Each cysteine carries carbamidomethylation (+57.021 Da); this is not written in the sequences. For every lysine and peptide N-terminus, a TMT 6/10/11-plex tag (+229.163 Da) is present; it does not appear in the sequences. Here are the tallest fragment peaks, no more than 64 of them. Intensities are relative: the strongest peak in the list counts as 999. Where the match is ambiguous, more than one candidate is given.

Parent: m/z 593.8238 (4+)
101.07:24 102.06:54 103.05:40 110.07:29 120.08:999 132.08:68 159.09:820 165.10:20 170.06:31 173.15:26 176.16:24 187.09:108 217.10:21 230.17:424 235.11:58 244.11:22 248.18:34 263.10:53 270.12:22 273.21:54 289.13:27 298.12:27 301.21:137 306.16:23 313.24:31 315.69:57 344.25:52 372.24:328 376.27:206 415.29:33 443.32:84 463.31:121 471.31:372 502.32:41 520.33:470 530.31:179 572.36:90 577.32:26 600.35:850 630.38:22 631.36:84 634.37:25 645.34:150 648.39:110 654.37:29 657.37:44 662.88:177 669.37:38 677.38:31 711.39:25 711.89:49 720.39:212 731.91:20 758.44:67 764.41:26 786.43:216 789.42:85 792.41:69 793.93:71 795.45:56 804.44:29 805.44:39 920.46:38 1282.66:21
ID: AAVEWFDGKDFQGSK
Confidence: almost certain, 99%
PTMs: only the fixed ones; Precursor error: -5.0 ppm; Bond coverage: 14 of 14; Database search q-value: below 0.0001; Measured neutral mass: 2371.266 Da; Residues the ladder does not order: none
Fragment matches: Imm-F 120.08 | b4 600.35 | Imm-W 159.09 | y3 520.33 | cleaved tag 230.17 | b3 471.31 | b2 372.24 | b5 786.43 | y9^2 720.39 | y1 376.27 | internal DGK 530.31 | y8^2 662.88 | internal DGKD 645.34 | b1 301.21 | y2 463.31 | y4 648.39 | a4 572.36 | b10^2 789.42 | a3 443.32 | y4-NH3 631.36 | y10^2 793.93 | a5 758.44 | internal FD-CO 235.11 | y4-H2O^2 315.69 | y5 795.45 | Imm-E 102.06 | a1 273.21 | internal FD 263.10 | a2 344.25 | y9-NH3^2 711.89 | y3-H2O 502.32 | internal GK 415.29 | internal FDGK 677.38 | y8-NH3^2 654.37 | y7^2 634.37 | y9-H2O^2 711.39 | Imm-Q 101.07 | y4-H2O 630.38 | b9^2 731.91

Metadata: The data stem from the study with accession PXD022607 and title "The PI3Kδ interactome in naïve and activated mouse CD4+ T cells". The biological source of the sample is Mus musculus. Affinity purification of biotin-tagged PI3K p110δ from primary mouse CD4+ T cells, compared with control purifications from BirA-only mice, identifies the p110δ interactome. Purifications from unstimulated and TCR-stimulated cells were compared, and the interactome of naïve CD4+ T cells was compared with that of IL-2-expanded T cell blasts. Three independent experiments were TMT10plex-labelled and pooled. Sample conditions: material: CD4+ T cell blasts; extract: streptavidin affinity purification; mixed: p110δ-AviTag vs control pull-down, unstimulated vs TCR-stimulated. The proteins underwent trypsin digestion. Setup: Q Exactive Plus, HCD.